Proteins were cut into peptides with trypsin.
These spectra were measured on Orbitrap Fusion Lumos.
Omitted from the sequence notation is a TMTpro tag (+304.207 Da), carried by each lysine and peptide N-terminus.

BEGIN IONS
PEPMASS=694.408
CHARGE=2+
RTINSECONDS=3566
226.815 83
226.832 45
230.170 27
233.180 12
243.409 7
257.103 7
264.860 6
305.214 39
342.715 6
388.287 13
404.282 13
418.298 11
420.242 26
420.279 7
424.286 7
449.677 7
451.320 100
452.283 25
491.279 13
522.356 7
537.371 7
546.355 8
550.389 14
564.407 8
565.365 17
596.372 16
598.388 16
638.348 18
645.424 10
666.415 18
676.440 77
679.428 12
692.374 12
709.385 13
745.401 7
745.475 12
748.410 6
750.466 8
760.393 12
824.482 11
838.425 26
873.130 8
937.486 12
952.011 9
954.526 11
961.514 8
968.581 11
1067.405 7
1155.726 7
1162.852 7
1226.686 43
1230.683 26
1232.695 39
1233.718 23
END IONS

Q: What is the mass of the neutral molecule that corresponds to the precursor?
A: The m/z less the proton mass (1.00728), all multiplied by 2, is 1386.801 Da.

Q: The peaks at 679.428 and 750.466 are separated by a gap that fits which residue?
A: Observed 71.038, residue mass 71.037, matched to alanine (A).

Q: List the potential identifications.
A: DAFAEVK, firm, 99%

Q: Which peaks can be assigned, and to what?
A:
ion	m/z
whole tag	305.214
b1	420.242
y1	451.320
b2	491.279
y2	550.389
b3	638.348
y3	679.428
b4	709.385
y4	750.466
b5	838.425
b6	937.486
y6	968.581

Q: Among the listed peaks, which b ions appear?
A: b1, b2, b3, b4, b5 and b6.

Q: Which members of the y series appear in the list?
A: y1, y2, y3, y4 and y6.

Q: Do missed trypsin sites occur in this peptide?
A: No site was missed.

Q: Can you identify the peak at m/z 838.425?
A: You are looking at b5 at m/z 838.425, which corresponds to the first 5 residues (DAFAE), charge 1+.